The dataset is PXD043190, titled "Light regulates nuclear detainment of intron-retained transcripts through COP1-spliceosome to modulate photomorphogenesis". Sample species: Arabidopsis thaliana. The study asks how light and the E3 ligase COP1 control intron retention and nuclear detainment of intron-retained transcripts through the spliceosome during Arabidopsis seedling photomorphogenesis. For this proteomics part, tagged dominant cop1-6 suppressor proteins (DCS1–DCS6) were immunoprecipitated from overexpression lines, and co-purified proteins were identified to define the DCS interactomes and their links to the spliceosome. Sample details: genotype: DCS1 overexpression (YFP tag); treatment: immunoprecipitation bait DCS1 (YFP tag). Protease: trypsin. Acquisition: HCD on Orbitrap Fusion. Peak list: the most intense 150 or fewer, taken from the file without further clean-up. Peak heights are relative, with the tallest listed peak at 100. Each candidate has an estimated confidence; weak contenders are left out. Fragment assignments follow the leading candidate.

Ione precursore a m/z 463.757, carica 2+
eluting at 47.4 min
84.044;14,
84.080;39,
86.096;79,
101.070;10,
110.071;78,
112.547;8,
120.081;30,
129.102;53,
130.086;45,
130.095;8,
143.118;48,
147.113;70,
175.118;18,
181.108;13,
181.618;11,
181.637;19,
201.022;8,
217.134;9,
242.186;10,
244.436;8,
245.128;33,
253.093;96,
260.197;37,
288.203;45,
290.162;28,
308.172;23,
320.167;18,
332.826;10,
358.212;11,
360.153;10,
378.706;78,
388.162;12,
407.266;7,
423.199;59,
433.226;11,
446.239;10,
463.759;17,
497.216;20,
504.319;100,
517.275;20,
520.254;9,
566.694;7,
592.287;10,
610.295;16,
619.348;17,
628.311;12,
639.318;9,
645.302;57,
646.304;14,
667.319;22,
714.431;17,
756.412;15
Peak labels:
147.113 → y1 +K
260.197 → y2 +L
407.266 → y3 +F
504.319 → y4 +P
619.348 → y5 +D
756.412 → y6 +H
378.706 → y6^2+
308.172 → b3 +GLH
423.199 → b4 +D
520.254 → b5 +P
667.319 → b6 +F
129.102 → y1-18
130.086 → y1-17
242.186 → y2-18
290.162 → b3-18
143.118 → a2
463.759 → precursor^2+
217.134 → PF-28 internal
245.128 → PF internal
253.093 → HD internal
358.212 → PFL internal
497.216 → HDPF internal
84.080 → immonium K-17
86.096 → immonium L/I
110.071 → immonium H
120.081 → immonium F
Assignment: GLHDPFLK (99%)
Chemical formula: C44H67N11O11
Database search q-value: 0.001
Protein match: NADH dehydrogenase [ubiquinone] flavoprotein 1, mitochondrial (At5g08530, Q9FNN5)
Species: Arabidopsis thaliana
Precursor neutral mass: 925.499 Da
Peptide ends: one end was not made by the enzyme
Order taken from the database: G1-L2